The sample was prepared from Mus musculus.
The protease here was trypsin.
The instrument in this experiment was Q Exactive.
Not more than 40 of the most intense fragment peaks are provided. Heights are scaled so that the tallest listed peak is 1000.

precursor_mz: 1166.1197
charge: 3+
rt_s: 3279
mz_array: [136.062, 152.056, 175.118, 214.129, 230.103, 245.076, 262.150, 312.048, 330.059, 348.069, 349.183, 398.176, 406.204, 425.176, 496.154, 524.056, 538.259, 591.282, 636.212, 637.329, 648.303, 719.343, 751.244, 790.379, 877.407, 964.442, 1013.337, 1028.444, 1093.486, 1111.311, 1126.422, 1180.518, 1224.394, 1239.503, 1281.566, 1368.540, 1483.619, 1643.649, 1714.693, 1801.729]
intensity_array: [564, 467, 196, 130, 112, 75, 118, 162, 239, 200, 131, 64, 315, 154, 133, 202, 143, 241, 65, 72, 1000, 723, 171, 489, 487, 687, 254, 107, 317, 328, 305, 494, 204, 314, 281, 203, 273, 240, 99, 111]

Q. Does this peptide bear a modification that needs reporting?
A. Yes, the peptide has phosphorylation on S3, phosphorylation on S6 and carbamidomethylation on C17.

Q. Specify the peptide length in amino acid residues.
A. Its length is 33 residues.

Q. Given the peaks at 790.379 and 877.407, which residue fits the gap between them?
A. The step is 87.028; serine (S) has residue mass 87.032 and matches it.

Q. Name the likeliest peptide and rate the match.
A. RGS(ph)DAS(ph)DFDLLETQSAC(cam)SDTSESSAAGGQGSSR, 0.99

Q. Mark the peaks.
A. 175.118 is y1, 214.129 is b2, 262.150 is y2, 349.183 is y3, 398.176 is b4-H3PO4, 406.204 is y4, 496.154 is b4, 591.282 is y6, 636.212 is b6-H3PO4, 648.303 is y7, 719.343 is y8, 751.244 is b7-H3PO4, 790.379 is y9, 877.407 is y10, 964.442 is y11, 1013.337 is b9-H3PO4, 1093.486 is y12, 1111.311 is b9, 1126.422 is b10-H3PO4, 1180.518 is y13, 1224.394 is b10, 1239.503 is b11-H3PO4, 1281.566 is y14, 1368.540 is b12-H3PO4, 1483.619 is y16, 1643.649 is y17, 1714.693 is y18, 1801.729 is y19